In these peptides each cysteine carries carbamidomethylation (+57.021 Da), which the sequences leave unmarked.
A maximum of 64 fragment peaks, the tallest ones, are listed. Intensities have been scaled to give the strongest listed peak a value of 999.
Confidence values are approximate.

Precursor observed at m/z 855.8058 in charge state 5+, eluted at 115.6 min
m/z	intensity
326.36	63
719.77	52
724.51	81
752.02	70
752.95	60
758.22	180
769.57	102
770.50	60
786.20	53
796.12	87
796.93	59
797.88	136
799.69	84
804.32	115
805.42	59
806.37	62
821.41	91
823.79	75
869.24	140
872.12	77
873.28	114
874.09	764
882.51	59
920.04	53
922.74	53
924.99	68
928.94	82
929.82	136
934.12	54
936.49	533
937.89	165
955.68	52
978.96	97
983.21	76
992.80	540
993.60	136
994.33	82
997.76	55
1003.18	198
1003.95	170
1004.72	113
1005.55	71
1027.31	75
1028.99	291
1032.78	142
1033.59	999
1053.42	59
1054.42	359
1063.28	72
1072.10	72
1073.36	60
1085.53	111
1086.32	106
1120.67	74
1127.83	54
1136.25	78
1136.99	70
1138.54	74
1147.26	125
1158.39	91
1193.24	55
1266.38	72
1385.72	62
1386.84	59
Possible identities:
1. DDDHPSHFGPLYGVGFELWTMQPNIRFSNIYVGHSIE (0.90)
Mods: none
Matched intensity: 16%
Cleavages seen: 6 of 36
Protein match: Calnexin homolog (cal1, P36581)
Protein's organism: Schizosaccharomyces pombe
Matched peaks: 1003.18 y_17^2+ | 719.77 b_13^2+ | 769.57 b_14^2+ | 797.88 b_15^2+ | 992.80 b_18^2+ | 1085.53 b_19^2+ | 1136.25 b_20^2+ | 804.32 y_7 or b_7

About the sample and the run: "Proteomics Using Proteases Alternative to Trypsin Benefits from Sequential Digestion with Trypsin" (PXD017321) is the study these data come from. This sample is of Schizosaccharomyces pombe OY26 origin. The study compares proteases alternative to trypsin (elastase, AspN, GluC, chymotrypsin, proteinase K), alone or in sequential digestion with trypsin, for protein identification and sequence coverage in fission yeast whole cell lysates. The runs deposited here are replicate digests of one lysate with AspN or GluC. Conditions of this sample: strain: oy26; material: whole cell lysate; extract: in-gel digest with AspN. The digesting enzyme was Asp-N. Mass spectrometer LTQ Orbitrap Elite, fragmentation CID. The fragment scans are low resolution (about ±0.5 m/z).